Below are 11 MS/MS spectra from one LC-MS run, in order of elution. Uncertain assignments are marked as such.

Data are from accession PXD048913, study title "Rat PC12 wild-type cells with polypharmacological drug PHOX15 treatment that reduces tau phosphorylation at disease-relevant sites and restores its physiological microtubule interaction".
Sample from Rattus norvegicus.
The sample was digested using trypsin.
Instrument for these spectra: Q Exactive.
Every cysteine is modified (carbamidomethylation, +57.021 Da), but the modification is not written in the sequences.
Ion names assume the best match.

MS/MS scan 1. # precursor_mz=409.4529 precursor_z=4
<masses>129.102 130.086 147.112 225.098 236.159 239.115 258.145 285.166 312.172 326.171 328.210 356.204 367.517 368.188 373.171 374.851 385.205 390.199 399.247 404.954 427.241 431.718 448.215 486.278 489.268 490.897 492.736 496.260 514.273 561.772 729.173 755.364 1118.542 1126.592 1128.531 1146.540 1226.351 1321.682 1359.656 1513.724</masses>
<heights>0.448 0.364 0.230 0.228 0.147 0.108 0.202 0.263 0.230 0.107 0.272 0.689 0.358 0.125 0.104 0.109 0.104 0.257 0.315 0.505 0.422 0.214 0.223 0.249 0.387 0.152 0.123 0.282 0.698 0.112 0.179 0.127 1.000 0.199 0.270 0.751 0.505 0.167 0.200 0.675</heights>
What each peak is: 147.112: y_1, 390.199: y_3, 489.268: y_4, 755.364: y_6, 492.736: y_8++, 285.166: b_3, 356.204: b_4, 427.241: b_5, 514.273: b_6, 326.171: b_7++, 1146.540: b_11, 1359.656: b_13, 129.102: y_1-H2O, 130.086: y_1-NH3, 258.145: y_2-H2O, 373.171: y_3-NH3, 496.260: b_6-H2O, 431.718: b_9-H2O++, 1128.531: b_11-H2O, 328.210: a_4, 399.247: a_5, 486.278: a_6, 1118.542: a_11, 404.954: prec-H2O++++, 225.098: SH internal, 239.115: HT internal
Candidate: RGAAASHTQEHVNEK
Probability: 90%
Not ruled out: none
Mods: none
Cleavages seen: 10 of 14
Precursor neutral mass: 1633.782 Da

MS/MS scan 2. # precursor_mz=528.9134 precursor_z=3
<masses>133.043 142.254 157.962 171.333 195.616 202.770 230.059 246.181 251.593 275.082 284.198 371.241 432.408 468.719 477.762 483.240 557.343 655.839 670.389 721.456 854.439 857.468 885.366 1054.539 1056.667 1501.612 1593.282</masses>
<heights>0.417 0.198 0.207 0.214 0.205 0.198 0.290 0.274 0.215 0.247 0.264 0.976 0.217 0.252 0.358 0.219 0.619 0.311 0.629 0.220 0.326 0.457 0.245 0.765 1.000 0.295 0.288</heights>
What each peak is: 371.241: y_3, 557.343: y_5, 854.439: y_7, 655.839: y_12++, 275.082: b_2, 483.240: y_8-NH3++, 133.043: a_1
Candidate: CNSGLAQCHSVPVR
Probability: 90%
Not ruled out: none
Mods: only the fixed ones
Cleavages seen: 4 of 13
Precursor neutral mass: 1583.718 Da

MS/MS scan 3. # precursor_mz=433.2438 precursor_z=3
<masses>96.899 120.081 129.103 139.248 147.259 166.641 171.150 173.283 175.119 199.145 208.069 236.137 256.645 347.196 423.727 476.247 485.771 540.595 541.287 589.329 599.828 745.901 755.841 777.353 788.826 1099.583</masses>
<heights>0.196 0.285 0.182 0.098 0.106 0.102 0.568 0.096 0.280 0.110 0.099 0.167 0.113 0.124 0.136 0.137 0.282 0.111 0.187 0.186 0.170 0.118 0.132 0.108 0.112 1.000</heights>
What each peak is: 175.119: y_1, 485.771: y_9++, 1099.583: y_10, 599.828: y_11++, 199.145: b_2, 541.287: y_10-H2O++, 171.150: a_2
Candidate: VVEGTPLVDGRR
Probability: 90%
Not ruled out: none
Mods: none
Cleavages seen: 4 of 11
Precursor neutral mass: 1296.710 Da

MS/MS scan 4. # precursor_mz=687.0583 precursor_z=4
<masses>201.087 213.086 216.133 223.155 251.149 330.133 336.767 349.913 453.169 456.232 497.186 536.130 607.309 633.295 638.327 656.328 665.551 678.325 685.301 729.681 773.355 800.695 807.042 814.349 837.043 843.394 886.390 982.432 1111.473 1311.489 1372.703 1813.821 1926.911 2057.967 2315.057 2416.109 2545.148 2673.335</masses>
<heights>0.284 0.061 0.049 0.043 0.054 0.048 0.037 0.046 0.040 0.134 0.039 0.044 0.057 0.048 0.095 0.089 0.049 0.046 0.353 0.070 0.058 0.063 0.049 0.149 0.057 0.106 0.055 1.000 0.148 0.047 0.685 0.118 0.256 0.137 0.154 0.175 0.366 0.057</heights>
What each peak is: 456.232: y_4, 685.301: y_7, 814.349: y_8, 982.432: y_10, 1111.473: y_11, 1813.821: y_17, 1926.911: y_18, 2057.967: y_19, 2315.057: y_21, 2416.109: y_22, 2545.148: y_23, 201.087: b_2, 330.133: b_3, 216.133: SK internal
Candidate: AEETEQMIEKETSKEPAEGGDGSHR
Probability: 90%
Not ruled out: none
Mods: none
Cleavages seen: 11 of 24
Precursor neutral mass: 2744.204 Da

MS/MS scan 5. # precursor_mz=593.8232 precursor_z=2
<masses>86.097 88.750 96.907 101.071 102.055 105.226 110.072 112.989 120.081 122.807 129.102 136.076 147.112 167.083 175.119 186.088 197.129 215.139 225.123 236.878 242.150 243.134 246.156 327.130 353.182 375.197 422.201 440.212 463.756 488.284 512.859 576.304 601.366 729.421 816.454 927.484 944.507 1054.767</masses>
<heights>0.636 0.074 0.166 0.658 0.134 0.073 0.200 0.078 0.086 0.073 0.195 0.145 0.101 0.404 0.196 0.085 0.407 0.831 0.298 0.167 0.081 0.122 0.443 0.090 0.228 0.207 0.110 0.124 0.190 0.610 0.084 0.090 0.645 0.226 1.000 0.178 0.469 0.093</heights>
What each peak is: 175.119: y_1, 246.156: y_2, 375.197: y_3, 488.284: y_4, 601.366: y_5, 729.421: y_6, 816.454: y_7, 944.507: y_8, 243.134: b_2, 927.484: y_8-NH3, 463.756: y_8-H2O++, 225.123: b_2-H2O, 353.182: b_3-H2O, 440.212: b_4-H2O, 102.055: a_1, 215.139: a_2, 242.150: LQ internal, 86.097: imm(L/I), 101.071: imm(Q)
Candidate: ELQSQILEAR
Probability: 99%
Not ruled out: none
Mods: none
Cleavages seen: 8 of 9
Precursor neutral mass: 1185.632 Da

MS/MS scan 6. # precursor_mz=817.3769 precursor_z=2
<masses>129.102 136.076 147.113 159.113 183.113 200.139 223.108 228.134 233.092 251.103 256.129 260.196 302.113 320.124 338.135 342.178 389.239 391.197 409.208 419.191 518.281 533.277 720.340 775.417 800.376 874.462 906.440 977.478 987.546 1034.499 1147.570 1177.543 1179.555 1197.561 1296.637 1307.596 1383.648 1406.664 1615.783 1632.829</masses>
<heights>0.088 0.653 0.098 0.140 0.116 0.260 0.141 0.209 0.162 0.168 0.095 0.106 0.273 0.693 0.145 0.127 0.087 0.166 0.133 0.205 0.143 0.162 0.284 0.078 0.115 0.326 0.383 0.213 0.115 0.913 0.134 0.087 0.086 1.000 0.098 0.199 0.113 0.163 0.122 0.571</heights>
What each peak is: 147.113: y_1, 260.196: y_2, 389.239: y_3, 518.281: y_4, 720.340: y_6, 906.440: y_8, 977.478: y_9, 1034.499: y_10, 1197.561: y_11, 1296.637: y_12, 251.103: b_2, 338.135: b_3, 129.102: y_1-H2O, 1179.555: y_11-H2O, 233.092: b_2-H2O, 320.124: b_3-H2O, 419.191: b_4-H2O, 223.108: a_2, 391.197: VYGA internal, 136.076: imm(Y)
Candidate: YSSVYGASVSDEELK
Probability: 90%
Not ruled out: none
Mods: none
Cleavages seen: 11 of 14
Precursor neutral mass: 1632.739 Da

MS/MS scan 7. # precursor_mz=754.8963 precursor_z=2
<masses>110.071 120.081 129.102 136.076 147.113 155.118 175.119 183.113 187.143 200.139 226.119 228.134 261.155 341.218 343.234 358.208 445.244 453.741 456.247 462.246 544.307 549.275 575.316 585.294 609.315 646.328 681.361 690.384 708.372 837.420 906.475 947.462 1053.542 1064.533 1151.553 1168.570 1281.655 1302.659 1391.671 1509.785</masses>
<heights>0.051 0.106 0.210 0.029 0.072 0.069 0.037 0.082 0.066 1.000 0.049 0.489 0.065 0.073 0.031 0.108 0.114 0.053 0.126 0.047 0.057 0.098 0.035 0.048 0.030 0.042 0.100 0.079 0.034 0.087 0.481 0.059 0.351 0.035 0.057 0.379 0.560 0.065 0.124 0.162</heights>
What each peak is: 147.113: y_1, 261.155: y_2, 358.208: y_3, 445.244: y_4, 544.307: y_5, 681.361: y_6, 906.475: y_8, 453.741: y_8++, 1053.542: y_9, 1168.570: y_10, 1281.655: y_11, 228.134: b_2, 341.218: b_3, 456.247: b_4, 129.102: y_1-H2O, 1151.553: y_10-NH3, 585.294: b_5-H2O, 947.462: b_8-H2O, 200.139: a_2, 226.119: PQ internal, 462.246: PQHV internal, 549.275: PQHVS internal, 646.328: PQHVSP internal, 110.071: imm(H), 120.081: imm(F)
Candidate: NILDFPQHVSPNK
Probability: 99%
Not ruled out: none
Mods: none
Cleavages seen: 10 of 12
Precursor neutral mass: 1507.778 Da

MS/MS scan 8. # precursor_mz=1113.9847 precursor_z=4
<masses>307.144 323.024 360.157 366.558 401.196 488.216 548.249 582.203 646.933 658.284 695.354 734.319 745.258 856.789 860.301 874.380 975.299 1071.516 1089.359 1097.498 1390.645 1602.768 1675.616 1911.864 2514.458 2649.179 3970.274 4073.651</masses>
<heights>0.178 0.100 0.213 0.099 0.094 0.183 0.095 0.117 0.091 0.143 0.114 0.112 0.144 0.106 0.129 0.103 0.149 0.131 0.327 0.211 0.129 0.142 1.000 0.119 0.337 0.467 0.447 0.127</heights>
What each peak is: 307.144: y_2, 582.203: y_4, 745.258: y_5, 860.301: y_6, 975.299: y_7, 1089.359: y_8, 1675.616: y_13, 695.354: b_7, 360.157: PFD internal, 488.216: PFDQ internal, 734.319: PFTCLD internal
Candidate: GVSLSNHHFYDESKPFTCLDGTATIPFDQVNDDYCDCK
Probability: 60%
Not ruled out: none
Precursor neutral mass: 4451.910 Da

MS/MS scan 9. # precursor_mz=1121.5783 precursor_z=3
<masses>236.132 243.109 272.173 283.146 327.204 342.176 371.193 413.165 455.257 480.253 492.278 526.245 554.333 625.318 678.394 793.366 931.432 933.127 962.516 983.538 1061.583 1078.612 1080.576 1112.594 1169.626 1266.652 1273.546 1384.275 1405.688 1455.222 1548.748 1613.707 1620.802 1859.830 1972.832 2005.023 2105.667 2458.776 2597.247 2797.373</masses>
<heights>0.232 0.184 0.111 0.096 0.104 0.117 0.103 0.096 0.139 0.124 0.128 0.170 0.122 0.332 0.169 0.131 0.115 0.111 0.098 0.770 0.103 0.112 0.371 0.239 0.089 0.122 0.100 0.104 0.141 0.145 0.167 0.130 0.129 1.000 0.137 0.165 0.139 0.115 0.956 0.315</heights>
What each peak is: 1080.576: y_11, 1266.652: y_13, 1859.830: y_18, 2597.247: y_25, 327.204: b_3, 455.257: b_4, 554.333: b_5, 625.318: y_5-NH3, 342.176: NQV internal, 413.165: PGEE internal
Candidate: VLNQVVLPGEELVLPDHEDADGLGGPGEQPLR
Probability: 60%
Not ruled out: none
Precursor neutral mass: 3361.713 Da

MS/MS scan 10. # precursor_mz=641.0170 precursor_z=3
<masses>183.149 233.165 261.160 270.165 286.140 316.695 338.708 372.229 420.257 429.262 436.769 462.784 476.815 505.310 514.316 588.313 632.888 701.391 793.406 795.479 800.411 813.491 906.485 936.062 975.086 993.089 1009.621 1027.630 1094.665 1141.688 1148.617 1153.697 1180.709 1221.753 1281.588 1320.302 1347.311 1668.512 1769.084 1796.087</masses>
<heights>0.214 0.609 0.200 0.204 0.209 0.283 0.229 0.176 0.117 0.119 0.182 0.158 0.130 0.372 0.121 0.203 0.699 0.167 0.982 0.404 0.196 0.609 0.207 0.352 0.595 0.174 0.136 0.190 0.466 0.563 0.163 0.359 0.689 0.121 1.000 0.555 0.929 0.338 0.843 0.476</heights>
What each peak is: 793.406: y_6, 906.485: y_7, 1148.617: y_9, 261.160: b_2, 233.165: a_2
Candidate: LFADVVQELLPEYKEK
Probability: 90%
Not ruled out: none
Mods: none
Cleavages seen: 4 of 15
Precursor neutral mass: 1920.029 Da

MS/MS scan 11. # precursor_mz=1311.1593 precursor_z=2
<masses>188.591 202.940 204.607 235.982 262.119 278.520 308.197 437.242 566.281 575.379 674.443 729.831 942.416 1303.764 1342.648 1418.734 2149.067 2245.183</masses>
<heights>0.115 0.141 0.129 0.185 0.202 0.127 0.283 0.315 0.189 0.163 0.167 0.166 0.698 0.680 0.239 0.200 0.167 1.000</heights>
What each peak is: 575.379: y_5, 674.443: y_6, 1303.764: y_11, 2245.183: y_19, 262.119: b_2, 942.416: b_8, 308.197: PPI internal, 437.242: PPIE internal, 566.281: PPIEE internal
Candidate: NFDPPIEEFNDPYQQLVTTLIK
Probability: 90%
Not ruled out: none
Mods: none
Cleavages seen: 6 of 21
Precursor neutral mass: 2620.304 Da